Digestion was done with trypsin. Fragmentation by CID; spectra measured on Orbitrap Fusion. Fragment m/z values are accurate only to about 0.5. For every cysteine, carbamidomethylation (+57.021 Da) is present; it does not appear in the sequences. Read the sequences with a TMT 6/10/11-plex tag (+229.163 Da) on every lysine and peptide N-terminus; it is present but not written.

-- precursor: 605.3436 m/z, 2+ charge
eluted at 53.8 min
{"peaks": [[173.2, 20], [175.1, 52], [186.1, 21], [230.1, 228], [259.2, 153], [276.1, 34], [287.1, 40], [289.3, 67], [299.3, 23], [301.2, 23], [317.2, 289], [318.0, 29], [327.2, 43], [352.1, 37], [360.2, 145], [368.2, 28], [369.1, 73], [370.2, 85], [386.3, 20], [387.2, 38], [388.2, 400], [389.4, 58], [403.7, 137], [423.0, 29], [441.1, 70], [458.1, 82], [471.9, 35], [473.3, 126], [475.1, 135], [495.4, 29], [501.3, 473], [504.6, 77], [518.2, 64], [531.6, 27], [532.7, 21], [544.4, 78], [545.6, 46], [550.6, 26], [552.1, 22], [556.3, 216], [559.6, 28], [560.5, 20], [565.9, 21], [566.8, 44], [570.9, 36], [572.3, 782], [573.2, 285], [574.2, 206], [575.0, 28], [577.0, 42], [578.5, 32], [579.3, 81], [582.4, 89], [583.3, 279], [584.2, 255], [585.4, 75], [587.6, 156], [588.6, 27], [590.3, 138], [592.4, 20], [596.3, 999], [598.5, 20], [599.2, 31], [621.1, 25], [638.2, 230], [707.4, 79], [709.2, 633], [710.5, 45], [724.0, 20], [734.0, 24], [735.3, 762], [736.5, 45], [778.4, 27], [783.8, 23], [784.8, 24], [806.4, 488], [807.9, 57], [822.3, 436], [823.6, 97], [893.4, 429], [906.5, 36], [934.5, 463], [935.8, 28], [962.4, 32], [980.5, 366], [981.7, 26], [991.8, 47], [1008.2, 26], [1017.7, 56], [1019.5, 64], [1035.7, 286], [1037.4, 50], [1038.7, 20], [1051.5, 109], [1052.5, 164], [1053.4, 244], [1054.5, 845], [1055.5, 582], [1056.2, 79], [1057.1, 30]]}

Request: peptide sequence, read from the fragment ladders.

Precursor m/z = 605.3436, charge = 2+, neutral mass = 1208.673 Da.

y series (read from the C-terminus; start 19.018, water plus a proton):
y1 175.1: +156.1 = R
y2 276.1: +101.0 = T
y4 475.1: +199.0 = maybe A + Q; order not shown
y5 638.2: +163.1 = Y
y6 709.2: +71.0 = A
y7 822.3: +113.1 = L/I
y8 893.4: +71.1 = A
What remains between the final y ion and the whole peptide (MH+)? 316.3 = S with the terminal +229.16

Starting from a proton (1.007), the b series reads from the N-terminus:
b1 317.2: +316.2 = S with the terminal +229.16
b2 388.2: +71.0 = A
b3 501.3: +113.1 = L/I
b4 572.3: +71.0 = A
b5 735.3: +163.0 = Y
b6 806.4: +71.1 = A
b7 934.5: +128.1 = Q
Gap from the last b ion to MH+ - H2O: 257.2 = maybe A + W, or C(+57.02) + P, or E + Q, or R + T; order not shown

The matching peptide is SAIAYAQTR; 1208.672 Da is its calculated mass. These steps cannot tell L from I.

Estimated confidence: 0.99
Peak assignments:
mz,ion
596.3,precursor-H2O 2+
572.3,b4
735.3,b5
709.2,y6
806.4,b6
501.3,b3
934.5,b7
822.3,y7
893.4,y8
388.2,b2
317.2,b1
573.2,b4 iso1
638.2,y5
259.2,y2-NH3
360.2,a2
475.1,y4
473.3,a3
370.2,b2-H2O
458.1,y4-NH3
707.4,a5
389.4,b2 iso1
175.1,y1
736.5,b5 iso1
387.2,y3-NH3
906.5,a7
276.1,y2
386.3,y3-H2O